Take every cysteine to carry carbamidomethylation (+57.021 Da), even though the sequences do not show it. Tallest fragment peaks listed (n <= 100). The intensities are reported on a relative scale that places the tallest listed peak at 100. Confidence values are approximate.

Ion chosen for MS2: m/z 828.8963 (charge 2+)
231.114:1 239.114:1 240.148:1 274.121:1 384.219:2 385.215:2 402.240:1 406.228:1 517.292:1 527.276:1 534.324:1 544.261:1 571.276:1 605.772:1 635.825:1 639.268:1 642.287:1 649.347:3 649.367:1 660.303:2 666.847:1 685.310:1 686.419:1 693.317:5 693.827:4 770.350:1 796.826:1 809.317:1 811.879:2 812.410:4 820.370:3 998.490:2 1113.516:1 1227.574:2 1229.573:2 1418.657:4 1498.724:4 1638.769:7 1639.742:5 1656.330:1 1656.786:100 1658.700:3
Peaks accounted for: prec (1656.786), y12(2+) (693.317), y7 (812.410), y6 (649.347), y8 (998.490), y4 (406.228), y5 (534.324), y9 (1113.516), y5-NH3 (517.292), y10-NH3(2+) (605.772)
Best hit: TGISANDWYDKTTGK (very high)
Mods: none
Theoretical neutral mass: 1655.7791 Da
Mass error: -0.6 ppm
Share of listed intensity explained: 66%
Backbone bonds with an ion: 7 of 14
Taxon: Caulobacter vibrioides
Precursor neutral mass: 1655.778 Da
Residues whose order the peaks leave open: T1-I3, S4-N6, T12-K15

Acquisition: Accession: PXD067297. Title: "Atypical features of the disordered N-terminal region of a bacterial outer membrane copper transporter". Species sampled: Caulobacter vibrioides NA1000. Conditions of this sample: strain: NA1000; medium: PYE. The peptides come from proteins digested with trypsin. The peptides were measured on timsTOF Pro.